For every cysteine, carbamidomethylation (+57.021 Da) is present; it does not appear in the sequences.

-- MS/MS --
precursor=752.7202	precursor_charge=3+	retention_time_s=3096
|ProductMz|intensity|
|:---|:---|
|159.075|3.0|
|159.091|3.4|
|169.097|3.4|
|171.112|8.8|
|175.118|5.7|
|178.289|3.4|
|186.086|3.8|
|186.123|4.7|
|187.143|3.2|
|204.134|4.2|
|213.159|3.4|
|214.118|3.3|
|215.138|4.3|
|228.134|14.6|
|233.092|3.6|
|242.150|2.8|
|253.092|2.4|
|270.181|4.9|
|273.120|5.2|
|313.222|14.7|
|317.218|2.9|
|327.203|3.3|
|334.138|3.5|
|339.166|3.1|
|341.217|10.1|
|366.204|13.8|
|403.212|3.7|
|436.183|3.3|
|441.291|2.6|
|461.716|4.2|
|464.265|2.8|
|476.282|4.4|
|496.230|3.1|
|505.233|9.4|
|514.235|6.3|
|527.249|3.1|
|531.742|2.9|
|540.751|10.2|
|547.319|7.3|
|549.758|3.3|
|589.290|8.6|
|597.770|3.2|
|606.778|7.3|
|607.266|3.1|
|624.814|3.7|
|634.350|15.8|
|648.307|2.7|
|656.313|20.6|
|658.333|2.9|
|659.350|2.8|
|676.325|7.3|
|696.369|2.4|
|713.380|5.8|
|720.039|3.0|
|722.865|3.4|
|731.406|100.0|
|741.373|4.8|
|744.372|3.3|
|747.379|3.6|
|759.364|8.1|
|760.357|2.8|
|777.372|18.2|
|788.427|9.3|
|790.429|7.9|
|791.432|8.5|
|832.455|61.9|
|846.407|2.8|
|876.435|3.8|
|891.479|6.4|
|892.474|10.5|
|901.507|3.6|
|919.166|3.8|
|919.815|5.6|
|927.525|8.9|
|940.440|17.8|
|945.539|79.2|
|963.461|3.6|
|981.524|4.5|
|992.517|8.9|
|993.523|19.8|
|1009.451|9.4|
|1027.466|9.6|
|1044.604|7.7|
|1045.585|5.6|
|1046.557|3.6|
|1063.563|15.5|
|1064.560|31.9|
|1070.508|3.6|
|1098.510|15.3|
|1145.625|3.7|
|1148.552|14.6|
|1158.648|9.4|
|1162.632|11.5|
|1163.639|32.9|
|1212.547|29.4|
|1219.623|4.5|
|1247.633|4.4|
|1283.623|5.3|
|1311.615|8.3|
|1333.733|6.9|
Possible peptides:
- RM[Oxidation]VWSTYSANVLTPSATVTR, probability 99%
Mods: oxidation on M2 | Formula: C98H158N28O31S | Mass error: +0.8 ppm | Backbone bonds with an ion: 15 of 19 | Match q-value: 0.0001 | Protein: Titin (Ttn, A2ASS6) | Protein positions: 20129-20148 | Species: Mus musculus
Assignments: 159.075: internal-SA | 159.091: W immonium | 175.118: y(1) | 186.086: internal-AN | 186.123: internal-NV-28 | 187.143: internal-LT-28 | 213.159: internal-VL | 214.118: internal-NV | 215.138: internal-LT | 273.120: internal-SAN | 327.203: internal-NVL | 366.204: y(7)(2+) | 403.212: b(3) | 436.183: internal-YSAN | 461.716: b(7)-18(2+) | 464.265: y(9)-18(2+) | 476.282: y(4) | 505.233: b(8)-18(2+) | 514.235: b(8)(2+) | 540.751: b(9)-18(2+) | 547.319: y(5) | 549.758: b(9)(2+) | 589.290: b(4) | 597.770: b(10)-18(2+) | 606.778: b(10)(2+) | 634.350: y(6) | 656.313: b(11)(2+) | 676.325: b(5) | 731.406: y(7) | 759.364: b(6)-18 | 777.372: b(6) | 832.455: y(8) | 846.407: b(15)-18(2+) | 876.435: b(7)-64 | 927.525: y(9)-18 | 940.440: b(7) | 945.539: y(9) | 1009.451: b(8)-18 | 1027.466: b(8) | 1044.604: y(10) | 1070.508: a(9) | 1098.510: b(9) | 1148.552: b(10)-64 | 1158.648: y(11) | 1212.547: b(10) | 1283.623: a(11) | 1311.615: b(11)
Probably co-isolated: AVGIVATTGVSTEIGK, charge 2, m/z 751.93; its peaks: 171.112: b(2) | 204.134: y(2) | 228.134: b(3) | 317.218: y(3) | 341.217: b(4) | 790.429: y(8) | 891.479: y(9) | 1063.563: y(11) | 1162.632: y(12)

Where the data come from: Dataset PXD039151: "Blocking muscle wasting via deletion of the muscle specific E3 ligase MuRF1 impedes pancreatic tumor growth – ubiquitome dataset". The sample was obtained from Mus musculus. Digestion enzyme: trypsin. Spectra were recorded on Orbitrap Fusion Lumos using HCD fragmentation.